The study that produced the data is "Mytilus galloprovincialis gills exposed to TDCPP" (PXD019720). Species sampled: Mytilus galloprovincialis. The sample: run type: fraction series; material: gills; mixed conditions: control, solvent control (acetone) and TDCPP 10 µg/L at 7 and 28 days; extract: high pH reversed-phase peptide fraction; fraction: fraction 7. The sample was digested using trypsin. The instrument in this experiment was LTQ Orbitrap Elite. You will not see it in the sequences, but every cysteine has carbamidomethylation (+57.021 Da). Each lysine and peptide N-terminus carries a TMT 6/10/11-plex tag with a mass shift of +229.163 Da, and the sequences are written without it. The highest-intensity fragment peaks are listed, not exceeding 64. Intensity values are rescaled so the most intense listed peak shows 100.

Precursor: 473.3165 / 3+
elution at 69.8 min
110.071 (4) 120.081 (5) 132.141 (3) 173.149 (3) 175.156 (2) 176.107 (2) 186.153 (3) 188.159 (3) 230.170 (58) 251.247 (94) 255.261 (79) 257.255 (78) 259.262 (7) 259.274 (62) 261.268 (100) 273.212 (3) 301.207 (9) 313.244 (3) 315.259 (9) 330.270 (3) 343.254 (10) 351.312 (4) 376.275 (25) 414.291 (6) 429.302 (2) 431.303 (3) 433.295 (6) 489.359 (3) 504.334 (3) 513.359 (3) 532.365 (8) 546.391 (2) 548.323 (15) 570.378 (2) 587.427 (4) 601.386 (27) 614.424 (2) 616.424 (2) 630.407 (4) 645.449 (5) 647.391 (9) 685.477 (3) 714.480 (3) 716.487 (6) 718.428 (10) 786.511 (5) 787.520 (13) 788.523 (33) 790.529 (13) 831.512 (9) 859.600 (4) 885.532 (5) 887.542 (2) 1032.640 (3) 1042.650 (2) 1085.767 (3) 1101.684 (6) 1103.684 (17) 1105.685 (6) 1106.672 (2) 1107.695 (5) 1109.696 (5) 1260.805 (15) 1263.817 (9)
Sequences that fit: {"KIAVGDK": 0.90}
Modified residues: only the fixed ones
Matched intensity: 15%
Cleavages seen: 5 of 6
Stretches of unproven order: G5-D6
Labelled peaks: cleaved tag (230.170), y1 (376.275), y3 (548.323), b1 (587.427), y4 (647.391), y5 (718.428), y6 (831.512)